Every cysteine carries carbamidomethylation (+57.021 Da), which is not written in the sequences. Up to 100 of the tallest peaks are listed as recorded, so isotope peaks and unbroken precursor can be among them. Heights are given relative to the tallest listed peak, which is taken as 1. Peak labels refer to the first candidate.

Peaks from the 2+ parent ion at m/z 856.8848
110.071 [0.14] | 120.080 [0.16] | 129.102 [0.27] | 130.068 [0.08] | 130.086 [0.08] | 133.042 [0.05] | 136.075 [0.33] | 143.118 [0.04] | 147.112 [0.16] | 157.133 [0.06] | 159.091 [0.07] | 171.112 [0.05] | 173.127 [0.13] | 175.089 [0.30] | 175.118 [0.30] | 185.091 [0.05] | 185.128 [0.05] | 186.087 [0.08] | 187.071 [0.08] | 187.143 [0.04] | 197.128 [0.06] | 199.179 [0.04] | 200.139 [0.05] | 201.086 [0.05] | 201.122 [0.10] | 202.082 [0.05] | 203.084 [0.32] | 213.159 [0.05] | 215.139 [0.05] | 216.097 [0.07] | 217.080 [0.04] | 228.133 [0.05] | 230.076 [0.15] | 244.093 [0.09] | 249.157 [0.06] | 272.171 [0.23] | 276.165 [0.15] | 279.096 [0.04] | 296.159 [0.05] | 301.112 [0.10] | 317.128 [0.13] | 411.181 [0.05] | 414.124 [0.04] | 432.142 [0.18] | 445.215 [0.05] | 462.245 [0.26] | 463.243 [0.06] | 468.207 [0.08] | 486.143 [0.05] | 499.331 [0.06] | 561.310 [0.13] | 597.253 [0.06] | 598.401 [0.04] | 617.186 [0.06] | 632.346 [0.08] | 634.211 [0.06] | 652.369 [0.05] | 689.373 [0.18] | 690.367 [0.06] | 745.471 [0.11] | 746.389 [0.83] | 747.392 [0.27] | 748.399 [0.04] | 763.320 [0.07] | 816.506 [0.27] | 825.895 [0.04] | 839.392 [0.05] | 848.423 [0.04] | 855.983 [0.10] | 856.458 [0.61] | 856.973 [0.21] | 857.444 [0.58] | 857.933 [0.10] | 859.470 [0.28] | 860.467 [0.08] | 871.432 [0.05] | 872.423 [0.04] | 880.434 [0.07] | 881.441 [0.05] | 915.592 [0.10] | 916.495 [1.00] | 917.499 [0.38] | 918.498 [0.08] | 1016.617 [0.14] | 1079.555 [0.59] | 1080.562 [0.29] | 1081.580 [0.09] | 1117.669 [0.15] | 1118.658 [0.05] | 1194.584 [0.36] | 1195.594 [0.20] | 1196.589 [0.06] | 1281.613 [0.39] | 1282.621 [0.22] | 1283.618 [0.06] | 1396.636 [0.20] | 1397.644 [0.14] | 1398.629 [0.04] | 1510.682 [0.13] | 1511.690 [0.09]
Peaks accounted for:
175.118	y1+
276.165	y2+
462.245	y3+
561.310	y4+
632.346	y5+
689.373	y6+
746.389	y7+
859.470	y8+
916.495	y9+
1079.555	y10+
1194.584	y11+
1281.613	y12+
1396.636	y13+
1510.682	y14+
203.084	b2+
317.128	b3+
634.211	b6+
445.215	y3-NH3+
617.186	b6-NH3+
175.089	a2+
143.118	internal-GL-CO
171.112	internal-GL
186.087	internal-AN
202.082	internal-ND-CO
228.133	internal-GLG
230.076	internal-ND
279.096	internal-DY
301.112	internal-AND
136.075	immonium Y
159.091	immonium W
747.392	y7+ isotope
748.399	y7+ 2nd isotope
860.467	y8+ isotope
917.499	y9+ isotope
918.498	y9+ 2nd isotope
1080.562	y10+ isotope
1195.594	y11+ isotope
1196.589	y11+ 2nd isotope
1282.621	y12+ isotope
1283.618	y12+ 2nd isotope
1397.644	y13+ isotope
1511.690	y14+ isotope
Best hit: MANDSDYGLGGAVWTR
Probability: 0.99
PTMs: none; Monoisotopic mass: 1711.7624 Da; Error: -4.3 ppm; Share of listed intensity explained: 59%; Bond coverage: 14 of 15; Neutral mass: 1711.755 Da

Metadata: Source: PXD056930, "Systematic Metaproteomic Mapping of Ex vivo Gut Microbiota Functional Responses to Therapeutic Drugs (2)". Protein cleavage by trypsin. The spectra come from Orbitrap Exploris 480, and fragmentation was by HCD.